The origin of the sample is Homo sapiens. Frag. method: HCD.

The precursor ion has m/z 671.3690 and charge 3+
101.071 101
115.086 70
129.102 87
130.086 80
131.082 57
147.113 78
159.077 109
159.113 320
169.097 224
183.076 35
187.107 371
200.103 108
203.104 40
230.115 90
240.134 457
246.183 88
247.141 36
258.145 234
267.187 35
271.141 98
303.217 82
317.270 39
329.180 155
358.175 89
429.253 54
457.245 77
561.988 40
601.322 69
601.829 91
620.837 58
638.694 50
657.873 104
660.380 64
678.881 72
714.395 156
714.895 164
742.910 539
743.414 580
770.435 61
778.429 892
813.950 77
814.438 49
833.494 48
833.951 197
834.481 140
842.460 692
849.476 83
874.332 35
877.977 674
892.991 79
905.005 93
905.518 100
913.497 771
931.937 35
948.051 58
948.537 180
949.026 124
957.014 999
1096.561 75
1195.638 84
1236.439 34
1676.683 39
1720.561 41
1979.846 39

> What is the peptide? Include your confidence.
  VSAAQAGLLRQQEELDRK, probability 0.99

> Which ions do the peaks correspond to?
101.071 [immonium Q]; 129.102 [y1-18]; 130.086 [y1-17]; 131.082 [internal-SA-28]; 147.113 [y1]; 159.077 [internal-SA]; 159.113 [a2]; 169.097 [b2-18]; 187.107 [b2]; 200.103 [internal-AQ]; 230.115 [internal-SAA]; 240.134 [b3-18]; 258.145 [b3]; 271.141 [internal-AAQ]; 303.217 [y2]; 329.180 [b4]; 457.245 [b5]; 601.322 [y9(2+)]; 660.380 [y5]; 714.395 [y11(2+)]; 714.895 [y11(2+)+i]; 742.910 [y12(2+)]; 743.414 [y12(2+)+i]; 778.429 [y13(2+)]; 833.951 [y14-17(2+)]; 842.460 [y14(2+)]; 877.977 [y15(2+)]; 913.497 [y16(2+)]; 957.014 [y17(2+)]

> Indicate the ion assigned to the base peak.
At m/z 957.014: y17(2+), corresponding to the last 17 residues (SAAQAGLLRQQEELDRK), charge 2+.

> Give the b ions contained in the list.
b2, b3, b4 and b5.

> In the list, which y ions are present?
y1, y2, y5, y9, y11, y12, y13, y14, y15, y16 and y17.

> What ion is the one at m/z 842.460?
Identity of m/z 842.460: y14(2+) - the last 14 residues (QAGLLRQQEELDRK), charge 2+.